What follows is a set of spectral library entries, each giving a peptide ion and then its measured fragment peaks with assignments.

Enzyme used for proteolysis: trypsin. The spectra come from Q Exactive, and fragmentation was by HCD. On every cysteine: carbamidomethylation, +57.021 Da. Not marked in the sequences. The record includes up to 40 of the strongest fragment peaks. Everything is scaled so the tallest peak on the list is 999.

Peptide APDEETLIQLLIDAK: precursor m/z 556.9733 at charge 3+
    672.431	999 y_6
    559.346	900 y_5
    218.150	897 y_2
    756.342	895 b_7
    446.262	714 y_4
    333.177	678 y_3
    783.464	605 y_7-NH3
    800.488	585 y_7
    471.174	553 PDEE internal
    738.330	497 b_7-H2O
    101.072	495 imm. Q
    643.256	446 b_6
    342.130	386 PDE internal
    625.248	373 b_6-H2O
    147.113	310 y_1
    728.348	289 a_7
    129.103	285 y_1-H2O
    242.150	279 IQ internal
    199.181	277 LI-CO internal
    391.742	244 y_7-H2O^2+
    227.176	244 LI internal
    685.308	225 PDEETL internal
    554.210	221
    201.124	205 y_2-NH3
    342.203	204 LID internal
    542.209	204 b_5
    869.425	202 b_8
    120.081	196
    565.338	163
    997.486	155 b_9
    247.111	148
    443.181	146
    572.222	145 PDEET internal
    355.234	141 LIQ internal
    667.293	139
    213.088	133 PD internal
    782.486	126 y_7-H2O
    130.087	125 y_1-NH3
    215.139	118 TL internal
    197.129	116 TL-H2O internal
Probability correct: 99%

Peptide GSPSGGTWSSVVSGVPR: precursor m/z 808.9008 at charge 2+
    736.879	999 y_15^2+
    887.496	638 y_9
    1073.578	469 y_10
    272.172	387 y_2
    985.512	354
    888.477	332
    1042.536	319
    325.188	307
    727.873	302 y_15-H2O^2+
    1288.668	301 y_13
    800.471	284 y_8
    515.297	281 y_5
    183.150	270
    1094.547	229
    614.371	216 y_6
    1193.620	209
    1231.645	209 y_12
    1375.705	200 y_14
    424.256	196
    444.188	195
    185.093	190 SP internal
    120.081	186
    881.443	182
    416.193	166
    1174.626	164 y_11
    791.412	148
    1406.721	140
    211.144	139
    428.263	128 y_4
    136.076	125
    713.439	122 y_7
    550.250	119
    297.120	118
    224.103	116 b_3-H2O
    382.171	107
    396.264	100
    526.229	94 b_7-H2O
    147.113	91
    186.123	86
    889.461	84
Probability correct: 90%

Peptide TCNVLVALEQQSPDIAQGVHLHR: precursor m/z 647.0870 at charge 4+
    621.840	999 y_11^2+
    665.356	846 y_12^2+
    784.904	578 y_14-NH3^2+
    720.875	519 y_13-NH3^2+
    917.508	492 y_8
    758.387	466 b_7
    718.412	419 y_6
    562.322	419 y_4
    240.098	413
    475.197	399 b_4
    687.351	351 b_6
    175.119	347 y_1
    588.283	329 b_5
    1242.672	317 y_11
    312.179	313 y_2
    846.471	312 y_7
    262.086	270 b_2
    213.087	267 PD internal
    784.408	226 y_14-H2O^2+
    101.072	213 imm. Q
    425.262	209 y_3
    376.129	208 b_3
    515.801	205 y_9^2+
    459.256	200 y_8^2+
    841.418	198
    185.129	197 AL internal
    720.381	192 y_13-H2O^2+
    120.081	191
    102.056	186 imm. E
    257.125	179 QQ internal
    415.230	178 y_7-NH3^2+
    848.930	175 y_15-H2O^2+
    840.427	173
    414.895	171 y_11^3+
    741.364	168 b_7-NH3
    729.386	167 y_13^2+
    243.134	165 LE internal
    1030.595	163 y_9
    523.275	162
    157.134	158 AL-CO internal
Probability correct: 99%